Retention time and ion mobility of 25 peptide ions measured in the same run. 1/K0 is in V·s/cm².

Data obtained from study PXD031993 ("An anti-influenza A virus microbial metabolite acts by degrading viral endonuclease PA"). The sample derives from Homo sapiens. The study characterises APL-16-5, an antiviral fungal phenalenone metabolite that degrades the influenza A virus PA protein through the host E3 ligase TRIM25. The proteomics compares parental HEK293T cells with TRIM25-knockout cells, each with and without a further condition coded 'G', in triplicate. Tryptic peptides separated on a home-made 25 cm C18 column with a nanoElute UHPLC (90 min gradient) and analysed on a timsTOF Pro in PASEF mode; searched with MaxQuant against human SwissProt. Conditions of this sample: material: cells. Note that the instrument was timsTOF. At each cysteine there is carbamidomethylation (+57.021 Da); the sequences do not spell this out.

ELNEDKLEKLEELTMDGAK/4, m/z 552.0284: 55.0 min, 1/K0 0.865
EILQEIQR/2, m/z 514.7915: 30.6 min, 1/K0 0.870
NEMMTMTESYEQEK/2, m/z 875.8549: 35.2 min, 1/K0 1.087
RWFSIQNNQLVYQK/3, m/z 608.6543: 47.7 min, 1/K0 0.837
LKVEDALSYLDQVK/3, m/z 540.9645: 65.1 min, 1/K0 0.870
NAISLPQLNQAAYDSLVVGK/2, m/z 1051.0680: 74.6 min, 1/K0 1.213
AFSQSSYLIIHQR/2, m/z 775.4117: 37.2 min, 1/K0 1.103
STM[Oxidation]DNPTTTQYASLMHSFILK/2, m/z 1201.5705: 69.0 min, 1/K0 1.321
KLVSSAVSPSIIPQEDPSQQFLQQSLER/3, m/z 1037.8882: 65.3 min, 1/K0 1.061
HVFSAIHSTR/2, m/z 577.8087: 9.4 min, 1/K0 0.938
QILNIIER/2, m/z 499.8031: 46.0 min, 1/K0 0.867
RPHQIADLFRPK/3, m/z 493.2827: 25.1 min, 1/K0 0.809
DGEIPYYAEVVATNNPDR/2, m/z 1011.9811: 52.3 min, 1/K0 1.170
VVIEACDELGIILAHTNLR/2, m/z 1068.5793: 79.2 min, 1/K0 1.274
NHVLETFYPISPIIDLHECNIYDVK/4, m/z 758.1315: 76.3 min, 1/K0 1.021
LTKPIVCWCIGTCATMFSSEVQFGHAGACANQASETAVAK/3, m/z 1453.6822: 70.1 min, 1/K0 1.351
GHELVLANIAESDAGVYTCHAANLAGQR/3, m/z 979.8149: 56.7 min, 1/K0 1.124
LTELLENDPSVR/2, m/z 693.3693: 38.9 min, 1/K0 1.009
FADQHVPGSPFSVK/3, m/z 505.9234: 36.1 min, 1/K0 0.795
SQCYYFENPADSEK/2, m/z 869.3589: 35.0 min, 1/K0 1.085
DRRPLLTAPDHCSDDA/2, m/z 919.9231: 17.6 min, 1/K0 1.094
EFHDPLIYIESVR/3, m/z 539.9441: 65.9 min, 1/K0 0.825
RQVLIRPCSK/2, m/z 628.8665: 8.4 min, 1/K0 0.955
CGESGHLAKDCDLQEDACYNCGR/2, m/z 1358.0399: 17.5 min, 1/K0 1.310
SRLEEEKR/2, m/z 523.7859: 5.2 min, 1/K0 0.857